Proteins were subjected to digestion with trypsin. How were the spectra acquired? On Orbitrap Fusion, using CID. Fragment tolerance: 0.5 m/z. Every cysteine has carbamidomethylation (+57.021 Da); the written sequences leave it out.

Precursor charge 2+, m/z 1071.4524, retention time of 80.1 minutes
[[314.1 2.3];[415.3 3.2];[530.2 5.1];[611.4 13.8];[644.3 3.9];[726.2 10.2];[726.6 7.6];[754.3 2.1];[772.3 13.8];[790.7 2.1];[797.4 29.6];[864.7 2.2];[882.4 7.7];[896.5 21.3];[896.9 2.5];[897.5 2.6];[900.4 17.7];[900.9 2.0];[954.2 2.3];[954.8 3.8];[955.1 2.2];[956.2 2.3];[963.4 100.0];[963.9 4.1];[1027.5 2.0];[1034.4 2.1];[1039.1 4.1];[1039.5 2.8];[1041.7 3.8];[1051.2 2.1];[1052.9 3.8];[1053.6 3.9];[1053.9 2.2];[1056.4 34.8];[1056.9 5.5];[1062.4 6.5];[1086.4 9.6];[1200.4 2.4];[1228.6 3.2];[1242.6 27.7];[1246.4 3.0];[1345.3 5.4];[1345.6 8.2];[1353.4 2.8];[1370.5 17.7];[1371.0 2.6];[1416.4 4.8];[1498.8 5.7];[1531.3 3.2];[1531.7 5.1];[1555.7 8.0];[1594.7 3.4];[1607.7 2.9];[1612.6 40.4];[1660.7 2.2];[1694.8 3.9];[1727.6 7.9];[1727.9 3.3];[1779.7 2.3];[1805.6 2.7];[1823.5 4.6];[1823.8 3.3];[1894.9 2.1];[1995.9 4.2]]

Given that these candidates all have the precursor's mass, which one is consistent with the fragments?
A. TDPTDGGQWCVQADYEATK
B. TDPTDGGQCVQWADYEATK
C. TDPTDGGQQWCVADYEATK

C - TDPTDGGQQWCVADYEATK. The b and y ions that match come to 22 for A, 22 for B and 28 for C.

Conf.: near certain, 99%
Assigned peaks: 314.1 b3, 415.3 b4, 530.2 b5, 611.4 y5, 644.3 b7, 726.2 y6, 754.3 b8-18, 772.3 b8, 797.4 y7, 864.7 y15(2+), 882.4 b9-18, 896.5 y8, 900.4 b9, 963.4 y17(2+), 1039.5 y9-17, 1056.4 y9, 1062.4 precursor-18(2+), 1086.4 b10, 1228.6 b11-18, 1242.6 y10, 1246.4 b11, 1345.6 b12, 1370.5 y11, 1416.4 b13, 1498.8 y12, 1531.7 b14, 1555.7 y13, 1594.7 y14-18, 1612.6 y14, 1694.8 b15, 1727.9 y15, 1805.6 b16-18, 1823.8 b16, 1894.9 b17, 1995.9 b18